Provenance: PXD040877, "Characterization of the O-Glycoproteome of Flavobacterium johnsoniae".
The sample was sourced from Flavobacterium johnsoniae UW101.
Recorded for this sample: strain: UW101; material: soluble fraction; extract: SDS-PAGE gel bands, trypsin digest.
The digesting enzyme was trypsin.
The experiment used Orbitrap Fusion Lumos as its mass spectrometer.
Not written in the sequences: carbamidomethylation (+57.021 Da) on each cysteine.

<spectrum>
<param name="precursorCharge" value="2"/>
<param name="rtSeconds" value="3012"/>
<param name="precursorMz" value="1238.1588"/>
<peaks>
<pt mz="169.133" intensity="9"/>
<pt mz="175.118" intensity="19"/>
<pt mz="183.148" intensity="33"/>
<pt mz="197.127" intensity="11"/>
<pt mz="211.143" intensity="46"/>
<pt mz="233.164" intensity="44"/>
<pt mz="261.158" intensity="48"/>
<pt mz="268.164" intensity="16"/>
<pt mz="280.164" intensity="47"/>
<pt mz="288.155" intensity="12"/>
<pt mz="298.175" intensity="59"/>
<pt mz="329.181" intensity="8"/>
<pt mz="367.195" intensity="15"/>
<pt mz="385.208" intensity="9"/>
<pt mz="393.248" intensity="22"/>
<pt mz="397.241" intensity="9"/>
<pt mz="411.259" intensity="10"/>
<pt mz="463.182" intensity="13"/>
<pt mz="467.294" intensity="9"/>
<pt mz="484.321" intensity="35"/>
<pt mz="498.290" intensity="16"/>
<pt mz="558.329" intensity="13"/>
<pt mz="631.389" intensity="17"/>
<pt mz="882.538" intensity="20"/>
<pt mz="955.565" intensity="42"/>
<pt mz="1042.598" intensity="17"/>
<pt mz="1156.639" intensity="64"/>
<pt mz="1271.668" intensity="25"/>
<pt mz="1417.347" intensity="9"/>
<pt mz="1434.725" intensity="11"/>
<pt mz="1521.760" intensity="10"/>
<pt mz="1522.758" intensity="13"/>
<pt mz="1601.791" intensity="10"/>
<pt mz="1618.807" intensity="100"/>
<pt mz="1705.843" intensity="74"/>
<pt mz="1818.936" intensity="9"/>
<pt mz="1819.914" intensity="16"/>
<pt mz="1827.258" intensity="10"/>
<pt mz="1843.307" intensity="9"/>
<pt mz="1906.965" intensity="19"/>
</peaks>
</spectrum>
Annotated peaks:
ion	m/z
y1	175.118
y4	484.321
y5	631.389
y8	955.565
y9	1042.598
y10	1156.639
y11	1271.668
y12	1434.725
y13	1521.760
y14	1618.807
y15	1705.843
y16	1818.936
b2	261.158
y4-NH3	467.294
y14-NH3	1601.791
a2	233.164
int(VP-CO)	169.133
int(PL-CO)	183.148
int(VP)	197.127
int(PL)	211.143
int(PLS-H2O)	280.164
int(SIS)	288.155
int(PLS)	298.175
int(SISP)	385.208
int(VPLS)	397.241
int(PLSI)	411.259
int(PSYD)	463.182
int(PLSIS)	498.290
y13 isotope	1522.758
Best hit: FLVPLSISPSYDNSPLNFPVLR (almost certain, 99%)
PTMs: none
Formula: C117H179N27O32
Calculated mass: 2474.3209 Da
Precursor mass error: -7.2 ppm
Intensity explained: 84%
Bonds covered: 13 of 21
Source protein: RagB/SusD domain protein (Fjoh_4433, A5FBI4)
Species: Flavobacterium johnsoniae
Neutral mass: 2474.303 Da